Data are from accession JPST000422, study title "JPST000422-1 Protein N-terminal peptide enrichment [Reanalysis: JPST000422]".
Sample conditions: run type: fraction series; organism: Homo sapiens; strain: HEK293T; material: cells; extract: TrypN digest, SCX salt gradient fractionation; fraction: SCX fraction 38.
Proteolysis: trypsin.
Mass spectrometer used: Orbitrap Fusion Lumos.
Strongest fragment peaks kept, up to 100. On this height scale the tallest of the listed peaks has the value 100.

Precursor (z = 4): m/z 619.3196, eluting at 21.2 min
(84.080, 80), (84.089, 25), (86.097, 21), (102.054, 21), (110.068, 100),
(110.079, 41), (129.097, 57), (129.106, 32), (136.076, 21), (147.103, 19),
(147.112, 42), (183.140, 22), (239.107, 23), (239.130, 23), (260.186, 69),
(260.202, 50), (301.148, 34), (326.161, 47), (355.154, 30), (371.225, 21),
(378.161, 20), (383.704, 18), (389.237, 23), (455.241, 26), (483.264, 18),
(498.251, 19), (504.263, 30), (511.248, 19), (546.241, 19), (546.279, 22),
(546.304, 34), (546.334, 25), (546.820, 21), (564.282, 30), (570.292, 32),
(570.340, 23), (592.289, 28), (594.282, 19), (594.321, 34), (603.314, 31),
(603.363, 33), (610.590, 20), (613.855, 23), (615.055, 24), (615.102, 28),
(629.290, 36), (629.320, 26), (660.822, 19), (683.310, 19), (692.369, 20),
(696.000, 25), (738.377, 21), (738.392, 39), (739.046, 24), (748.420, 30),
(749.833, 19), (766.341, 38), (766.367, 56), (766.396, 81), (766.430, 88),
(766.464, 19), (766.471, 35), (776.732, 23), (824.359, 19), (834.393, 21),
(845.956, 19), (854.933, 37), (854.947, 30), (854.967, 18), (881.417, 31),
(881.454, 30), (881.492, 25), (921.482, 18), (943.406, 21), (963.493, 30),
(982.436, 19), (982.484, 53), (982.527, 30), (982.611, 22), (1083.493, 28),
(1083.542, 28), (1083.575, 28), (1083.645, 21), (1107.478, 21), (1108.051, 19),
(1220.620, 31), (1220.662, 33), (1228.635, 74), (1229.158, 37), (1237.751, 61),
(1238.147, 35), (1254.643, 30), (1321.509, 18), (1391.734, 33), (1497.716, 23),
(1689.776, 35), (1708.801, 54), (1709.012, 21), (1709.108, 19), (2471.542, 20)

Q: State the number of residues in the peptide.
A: 21 residues in total.

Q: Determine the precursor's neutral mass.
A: Result 2473.249 Da; calc: (m/z − 1.00728) × 4.

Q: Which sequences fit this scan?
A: KENGVTHPIDYHTTDYVDEIK
Chance of being right: 0.99
Not ruled out: none

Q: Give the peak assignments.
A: 84.080 Imm-K-NH3 | 86.097 Imm-L/I | 102.054 Imm-E | 129.106 y1-H2O | 136.076 Imm-Y | 147.112 y1 | 260.202 y2 | 355.154 b3-NH3 | 371.225 y3-H2O | 383.704 b7(2+) | 389.237 y3 | 498.251 b13(3+) | 504.263 y4 | 511.248 b5-NH3 | 546.279 b10(2+) | 570.292 y14(3+) | 603.314 y5 | 615.055 parent-NH3(4+) | 629.320 b6 | 683.310 y11-H2O(2+) | 696.000 b18(3+) | 738.377 b13-NH3(2+) | 738.392 a7 | 748.420 y6-H2O | 749.833 y12(2+) | 766.396 b7 | 776.732 b20(3+) | 854.933 b15(2+) | 881.417 y7 | 982.484 y8 | 1083.542 y9 | 1108.051 b19(2+) | 1220.620 y10 | 1254.643 b11 | 1391.734 b12 | 1708.801 b15

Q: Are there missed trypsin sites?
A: Yes, 1: after K1.

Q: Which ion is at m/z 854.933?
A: m/z: 854.933 | Ion: b15(2+) | Description: the first 15 residues (KENGVTHPIDYHTTD), charge 2+

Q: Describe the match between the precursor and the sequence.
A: Error +29.5 ppm vs. calculated m/z 619.3013.